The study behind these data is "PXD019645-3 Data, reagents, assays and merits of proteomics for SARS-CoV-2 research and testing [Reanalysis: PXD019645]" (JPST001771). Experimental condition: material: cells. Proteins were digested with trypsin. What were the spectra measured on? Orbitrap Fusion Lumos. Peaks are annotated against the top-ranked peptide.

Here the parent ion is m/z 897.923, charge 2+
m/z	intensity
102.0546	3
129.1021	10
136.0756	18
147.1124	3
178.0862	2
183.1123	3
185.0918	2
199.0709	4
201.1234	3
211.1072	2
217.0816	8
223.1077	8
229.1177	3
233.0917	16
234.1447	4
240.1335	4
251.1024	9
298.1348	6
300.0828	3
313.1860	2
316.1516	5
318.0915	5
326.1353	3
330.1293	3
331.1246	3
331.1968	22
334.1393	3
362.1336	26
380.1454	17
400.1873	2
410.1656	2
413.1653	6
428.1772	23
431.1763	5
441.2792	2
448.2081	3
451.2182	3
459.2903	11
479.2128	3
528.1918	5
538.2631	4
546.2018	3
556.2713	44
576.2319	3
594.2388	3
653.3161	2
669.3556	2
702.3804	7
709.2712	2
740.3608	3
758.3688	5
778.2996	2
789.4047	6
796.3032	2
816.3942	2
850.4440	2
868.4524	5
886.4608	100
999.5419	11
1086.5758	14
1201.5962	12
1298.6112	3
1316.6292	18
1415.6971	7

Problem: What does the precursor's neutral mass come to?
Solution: 1793.831 Da = 2 × (m/z − 1.00728).

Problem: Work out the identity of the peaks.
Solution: 147.1124: y1+ +K, 234.1447: y2+ +S, 331.1968: y3+ +P, 459.2903: y4+ +K, 702.3804: y7+ +GGE, 789.4047: y8+ +S, 886.4608: y9+ +P, 999.5419: y10+ +L, 1086.5758: y11+ +S, 1201.5962: y12+ +D, 1316.6292: y13+ +D, 1415.6971: y14+ +V, 816.3942: y16++ +SE, 251.1024: b2+ +YS, 380.1454: b3+ +E, 479.2128: b4+ +V, 594.2388: b5+ +D, 709.2712: b6+ +D, 796.3032: b7+ +S, 129.1021: y1-H2O+, 313.1860: y3-H2O+, 441.2792: y4-H2O+, 868.4524: y9-H2O+, 1298.6112: y13-H2O+, 233.0917: b2-H2O+, 362.1336: b3-H2O+, 576.2319: b5-H2O+, 223.1077: a2+, 451.2182: a4+, 183.1123: int. SL-H2O, 185.0918: int. PS, 199.0709: int. SE-H2O, 201.1234: int. SL, 211.1072: int. EV-H2O, 217.0816: int. SE, 229.1177: int. EV, 300.0828: int. DDS-H2O, 316.1516: int. SEV, 318.0915: int. DDS, 330.1293: int. VDD, 331.1246: int. SGGE, 428.1772: int. PSGGE, 431.1763: int. SEVD, 556.2713: int. PSGGEK, 102.0546: imm(E), 136.0756: imm(Y)

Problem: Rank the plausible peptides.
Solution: YSEVDDSLPSGGEKPSK (confident, 99%)

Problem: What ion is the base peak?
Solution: That peak, m/z 886.4608, is y9+: the last 9 residues (PSGGEKPSK), charge 1+.

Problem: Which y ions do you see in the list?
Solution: y1, y2, y3, y4, y7, y8, y9, y10, y11, y12, y13, y14 and y16.

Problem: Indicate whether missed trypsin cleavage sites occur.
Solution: No.